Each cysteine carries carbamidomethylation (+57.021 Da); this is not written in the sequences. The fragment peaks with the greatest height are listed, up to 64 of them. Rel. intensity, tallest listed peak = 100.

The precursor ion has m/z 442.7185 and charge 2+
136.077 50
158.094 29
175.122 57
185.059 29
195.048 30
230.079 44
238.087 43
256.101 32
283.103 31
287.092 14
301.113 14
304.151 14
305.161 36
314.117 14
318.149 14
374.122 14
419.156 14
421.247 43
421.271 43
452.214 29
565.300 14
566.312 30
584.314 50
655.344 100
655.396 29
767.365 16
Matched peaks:
| m/z | ion |
|---|---|
| 175.122 | y1 +R |
| 584.314 | y4 +YVF |
| 655.344 | y5 +A |
| 230.079 | b2 +DN |
| 301.113 | b3 +A |
| 158.094 | y1-NH3 |
| 305.161 | y2-NH3 |
| 283.103 | b3-H2O |
| 136.077 | immonium Y |
ID: DNAYVFR (confidence 90%)
Modifications: none | Theoretical neutral mass: 883.4188 Da | Bonds covered: 3 of 6 | Neutral mass: 883.422 Da | Residues the ladder does not order: D1-N2, Y4-F6

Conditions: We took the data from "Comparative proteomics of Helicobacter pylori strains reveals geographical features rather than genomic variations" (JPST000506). Proteins were cut into peptides with trypsin.